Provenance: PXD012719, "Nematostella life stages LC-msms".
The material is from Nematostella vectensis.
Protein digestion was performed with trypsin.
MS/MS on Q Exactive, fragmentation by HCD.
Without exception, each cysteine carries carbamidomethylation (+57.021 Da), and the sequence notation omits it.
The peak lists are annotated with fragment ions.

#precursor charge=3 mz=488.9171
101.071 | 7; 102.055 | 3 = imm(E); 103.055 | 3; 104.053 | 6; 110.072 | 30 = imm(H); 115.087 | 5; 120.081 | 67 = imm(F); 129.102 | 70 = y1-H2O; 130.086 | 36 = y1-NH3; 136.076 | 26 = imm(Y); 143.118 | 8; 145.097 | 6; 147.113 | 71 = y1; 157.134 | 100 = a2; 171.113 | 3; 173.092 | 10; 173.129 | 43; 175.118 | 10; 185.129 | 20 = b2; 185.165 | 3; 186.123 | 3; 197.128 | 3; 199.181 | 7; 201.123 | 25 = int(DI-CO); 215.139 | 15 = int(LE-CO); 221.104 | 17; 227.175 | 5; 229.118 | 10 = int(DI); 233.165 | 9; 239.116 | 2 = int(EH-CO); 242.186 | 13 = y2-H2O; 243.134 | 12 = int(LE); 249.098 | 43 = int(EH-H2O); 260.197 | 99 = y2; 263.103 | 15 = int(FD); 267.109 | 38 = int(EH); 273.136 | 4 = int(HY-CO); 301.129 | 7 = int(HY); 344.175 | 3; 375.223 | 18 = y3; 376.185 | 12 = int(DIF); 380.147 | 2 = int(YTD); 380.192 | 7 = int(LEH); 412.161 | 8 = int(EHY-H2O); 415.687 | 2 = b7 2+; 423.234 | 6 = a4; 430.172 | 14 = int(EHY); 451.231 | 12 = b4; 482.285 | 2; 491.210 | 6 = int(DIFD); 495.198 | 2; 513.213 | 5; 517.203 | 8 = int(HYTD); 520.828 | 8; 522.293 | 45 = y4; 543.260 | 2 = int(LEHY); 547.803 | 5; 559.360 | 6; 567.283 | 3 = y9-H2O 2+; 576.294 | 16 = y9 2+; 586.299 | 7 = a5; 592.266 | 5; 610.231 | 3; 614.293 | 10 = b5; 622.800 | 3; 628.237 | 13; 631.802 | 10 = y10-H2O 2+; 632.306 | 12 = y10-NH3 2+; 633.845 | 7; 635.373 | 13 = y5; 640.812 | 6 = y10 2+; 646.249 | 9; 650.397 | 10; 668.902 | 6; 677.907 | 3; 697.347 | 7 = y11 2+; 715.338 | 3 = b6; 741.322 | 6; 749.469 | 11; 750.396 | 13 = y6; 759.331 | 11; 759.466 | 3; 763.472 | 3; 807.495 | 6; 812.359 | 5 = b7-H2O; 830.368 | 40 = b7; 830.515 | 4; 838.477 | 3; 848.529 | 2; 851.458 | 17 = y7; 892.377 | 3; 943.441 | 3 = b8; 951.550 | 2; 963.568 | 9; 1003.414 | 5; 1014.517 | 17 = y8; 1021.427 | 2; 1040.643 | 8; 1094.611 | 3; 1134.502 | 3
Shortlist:
1. ALEHYTDIFDIK (99%)
Mods: none; Molecular formula: C68H101N15O21; Mass error: -0.1 ppm; Intensity explained: 76%; Backbone bonds with an ion: 11 of 11; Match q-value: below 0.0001; Protein: Clathrin heavy chain (NEMVEDRAFT_v1g163153, A7RVC0); Order not fixed by the main ion series: none